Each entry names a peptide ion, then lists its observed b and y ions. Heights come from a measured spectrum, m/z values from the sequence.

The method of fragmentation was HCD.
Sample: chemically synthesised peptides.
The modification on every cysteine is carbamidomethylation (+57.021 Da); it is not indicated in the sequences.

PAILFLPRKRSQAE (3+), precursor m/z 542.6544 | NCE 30
148.060;20 = y1,169.097;340 = b2,282.181;110 = b3,
395.265;20 = b4,486.273;30 = y8²⁺,542.334;60 = b5,
542.815;110 = y9²⁺,616.349;310 = y10²⁺,672.891;640 = y11²⁺,
729.433;1000 = y12²⁺,764.952;940 = y13²⁺

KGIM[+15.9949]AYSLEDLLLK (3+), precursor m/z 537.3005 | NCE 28
147.113;130 = y1,223.625;60 = b4²⁺,259.144;30 = b5²⁺,
260.197;180 = y2,299.208;20 = b3,340.675;40 = b6²⁺,
373.281;110 = y3,384.191;190 = b7²⁺,422.263;130 = y7²⁺,
446.243;100 = b4,465.779;20 = y8²⁺,486.365;110 = y4,
505.255;20 = b9²⁺,517.280;660 = b5,562.768;30 = b10²⁺,
601.392;440 = y5,619.310;10 = b11²⁺,680.344;280 = b6,
730.435;1000 = y6,767.376;530 = b7,843.519;310 = y7,
880.460;160 = b8,930.551;420 = y8,1009.502;10 = b9,
1093.614;20 = y9,1124.529;50 = b10,1237.613;30 = b11

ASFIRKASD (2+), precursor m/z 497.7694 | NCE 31
134.045;73 = y1,159.076;268 = b2,221.077;268 = y2,
292.114;24 = y3,306.145;49 = b3,345.201;49 = y6²⁺,
352.216;73 = b6²⁺,387.735;244 = b7²⁺,418.735;756 = y7²⁺,
419.229;244 = b4,420.209;98 = y4,431.251;244 = b8²⁺,
462.251;1000 = y8²⁺,575.330;73 = b5,576.310;293 = y5,
689.394;366 = y6,703.425;268 = b6,774.462;171 = b7,
836.462;439 = y7,923.495;122 = y8